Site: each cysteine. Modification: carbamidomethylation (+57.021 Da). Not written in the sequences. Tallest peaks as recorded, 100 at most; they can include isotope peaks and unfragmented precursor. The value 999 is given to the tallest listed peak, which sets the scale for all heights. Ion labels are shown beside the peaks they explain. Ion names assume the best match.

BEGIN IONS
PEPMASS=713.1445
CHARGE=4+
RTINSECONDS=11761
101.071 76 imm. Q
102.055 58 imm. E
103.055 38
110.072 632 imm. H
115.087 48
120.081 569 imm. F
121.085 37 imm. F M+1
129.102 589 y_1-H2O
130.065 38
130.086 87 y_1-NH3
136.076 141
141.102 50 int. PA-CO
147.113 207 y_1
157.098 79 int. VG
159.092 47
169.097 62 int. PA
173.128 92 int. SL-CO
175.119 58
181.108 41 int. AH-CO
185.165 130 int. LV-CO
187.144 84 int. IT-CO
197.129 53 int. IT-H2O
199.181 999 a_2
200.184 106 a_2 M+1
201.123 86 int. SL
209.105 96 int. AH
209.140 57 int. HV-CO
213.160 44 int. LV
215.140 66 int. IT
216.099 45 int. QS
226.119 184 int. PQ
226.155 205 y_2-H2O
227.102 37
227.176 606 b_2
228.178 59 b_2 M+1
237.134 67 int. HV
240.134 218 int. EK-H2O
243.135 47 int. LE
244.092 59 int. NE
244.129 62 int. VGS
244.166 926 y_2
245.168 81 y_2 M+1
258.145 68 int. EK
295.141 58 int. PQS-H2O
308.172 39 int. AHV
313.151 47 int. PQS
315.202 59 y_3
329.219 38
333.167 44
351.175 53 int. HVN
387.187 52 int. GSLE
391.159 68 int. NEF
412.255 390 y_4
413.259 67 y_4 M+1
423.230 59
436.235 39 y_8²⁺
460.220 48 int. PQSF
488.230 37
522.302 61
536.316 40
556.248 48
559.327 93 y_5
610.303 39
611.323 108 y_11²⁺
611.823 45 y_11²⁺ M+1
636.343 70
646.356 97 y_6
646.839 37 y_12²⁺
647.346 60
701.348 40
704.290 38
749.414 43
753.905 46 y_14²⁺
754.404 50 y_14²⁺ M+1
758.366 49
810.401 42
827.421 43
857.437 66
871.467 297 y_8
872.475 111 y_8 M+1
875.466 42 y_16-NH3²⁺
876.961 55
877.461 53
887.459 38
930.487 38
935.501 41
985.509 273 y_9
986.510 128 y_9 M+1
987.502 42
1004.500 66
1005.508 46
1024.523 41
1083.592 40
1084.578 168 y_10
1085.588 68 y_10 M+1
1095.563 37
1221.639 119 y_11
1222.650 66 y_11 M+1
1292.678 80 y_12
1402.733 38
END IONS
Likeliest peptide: ILVGSLEKNEFITLAHVNPQSFPAPK
ID confidence: near certain, 99%
Other candidates: none found
Chemical formula: C132H209N33O37 | Calculated mass: 2848.5487 Da | Precursor error: +0.1 ppm | Precursor neutral mass: 2848.549 Da

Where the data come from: The material is from Homo sapiens. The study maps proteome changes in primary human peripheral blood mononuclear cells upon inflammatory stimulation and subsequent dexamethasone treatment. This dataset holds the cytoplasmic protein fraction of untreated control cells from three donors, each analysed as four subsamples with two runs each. Sample conditions: material: peripheral blood mononuclear cells; treatment: untreated control; extract: cytoplasmic proteins; method: LC-MS/MS, Q Exactive. Protease used: trypsin. Fragmentation type: HCD.